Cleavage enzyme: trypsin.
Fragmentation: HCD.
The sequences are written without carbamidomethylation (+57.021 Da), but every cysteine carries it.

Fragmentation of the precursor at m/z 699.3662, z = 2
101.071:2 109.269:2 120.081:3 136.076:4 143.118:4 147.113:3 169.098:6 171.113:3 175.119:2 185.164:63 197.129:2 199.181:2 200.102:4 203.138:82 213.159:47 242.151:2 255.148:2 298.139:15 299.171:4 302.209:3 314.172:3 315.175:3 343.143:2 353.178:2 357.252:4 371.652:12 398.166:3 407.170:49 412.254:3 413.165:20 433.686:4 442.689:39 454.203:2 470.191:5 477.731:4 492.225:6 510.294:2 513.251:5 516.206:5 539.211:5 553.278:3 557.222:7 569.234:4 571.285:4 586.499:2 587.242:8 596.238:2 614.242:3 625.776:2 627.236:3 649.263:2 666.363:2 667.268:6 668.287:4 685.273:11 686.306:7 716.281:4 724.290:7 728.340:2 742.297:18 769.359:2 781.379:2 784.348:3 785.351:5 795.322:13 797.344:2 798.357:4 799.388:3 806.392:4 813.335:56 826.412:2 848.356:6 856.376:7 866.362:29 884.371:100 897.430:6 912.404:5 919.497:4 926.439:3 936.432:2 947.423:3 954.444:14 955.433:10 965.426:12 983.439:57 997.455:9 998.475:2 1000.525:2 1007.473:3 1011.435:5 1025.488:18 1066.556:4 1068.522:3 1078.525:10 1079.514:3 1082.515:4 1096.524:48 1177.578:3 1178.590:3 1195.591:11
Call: IVPAEDGSGAGAAVIA (confidence 0.99)
Modified residues: none
Formula: C60H100N16O22
Precursor error: -1.4 ppm
Cleavages seen: 7 of 15
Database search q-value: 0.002
Neutral mass: 1396.718 Da
Cleavage: one end was not made by the enzyme
Residues whose order the peaks leave open: I1-V2, P3-E5, D6-A10, I15-A16
Annotation: {"a2": 185.164, "int(AGA)": 200.102, "y2": 203.138, "b2": 213.159, "int(AAV)": 242.151, "int(PAE)": 298.139, "int(GAAV)": 299.171, "y3": 302.209, "int(PAED)": 413.165, "b5": 510.294, "int(PAEDGS)": 557.222, "b10": 897.430, "b11-H2O": 936.432, "b11": 954.444, "b12-H2O": 1007.473, "b12": 1025.488, "a13": 1068.522, "b13": 1096.524, "b14-H2O": 1177.578, "b14-H2O iso1": 1178.590, "b14": 1195.591}